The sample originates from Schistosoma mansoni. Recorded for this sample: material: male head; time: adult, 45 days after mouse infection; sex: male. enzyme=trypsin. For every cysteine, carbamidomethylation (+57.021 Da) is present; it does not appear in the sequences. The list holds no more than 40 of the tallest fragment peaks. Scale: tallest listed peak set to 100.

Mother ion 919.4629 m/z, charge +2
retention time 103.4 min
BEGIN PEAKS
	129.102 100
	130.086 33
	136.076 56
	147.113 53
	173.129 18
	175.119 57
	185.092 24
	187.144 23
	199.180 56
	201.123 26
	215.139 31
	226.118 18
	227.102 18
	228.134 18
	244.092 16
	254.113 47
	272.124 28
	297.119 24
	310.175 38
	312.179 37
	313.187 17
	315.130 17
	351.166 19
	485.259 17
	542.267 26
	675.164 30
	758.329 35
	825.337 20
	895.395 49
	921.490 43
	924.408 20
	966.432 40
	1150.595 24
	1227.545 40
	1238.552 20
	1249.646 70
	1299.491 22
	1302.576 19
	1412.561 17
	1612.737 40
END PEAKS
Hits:
1. LIPSSINFAHTDTMYK [0.90]
Modifications: none; Calculated monoisotopic mass: 1836.9080 Da; Precursor error: +1.8 ppm; Intensity explained: 46%; Bonds covered: 7 of 15; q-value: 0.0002; Observed mass: 1836.911 Da; Order taken from the database: L1-I6, N7-F8, T11-D12, T13-M14
Marked peaks:
BEGIN PEAKS
	129.102 100 y1-H2O
	130.086 33 y1-NH3
	136.076 56 imm Y
	147.113 53 y1
	173.129 18 ?
	175.119 57 ?
	185.092 24 ?
	187.144 23 ?
	199.180 56 a2
	201.123 26 ?
	215.139 31 ?
	226.118 18 ?
	227.102 18 ?
	228.134 18 ?
	244.092 16 ?
	254.113 47 int. PSS-H2O
	272.124 28 int. PSS
	297.119 24 ?
	310.175 38 y2
	312.179 37 ?
	313.187 17 ?
	315.130 17 ?
	351.166 19 ?
	485.259 17 ?
	542.267 26 y4
	675.164 30 ?
	758.329 35 y6
	825.337 20 ?
	895.395 49 y7
	921.490 43 ?
	924.408 20 ?
	966.432 40 y8
	1150.595 24 ?
	1227.545 40 y10
	1238.552 20 ?
	1249.646 70 ?
	1299.491 22 ?
	1302.576 19 ?
	1412.561 17 ?
	1612.737 40 ?
END PEAKS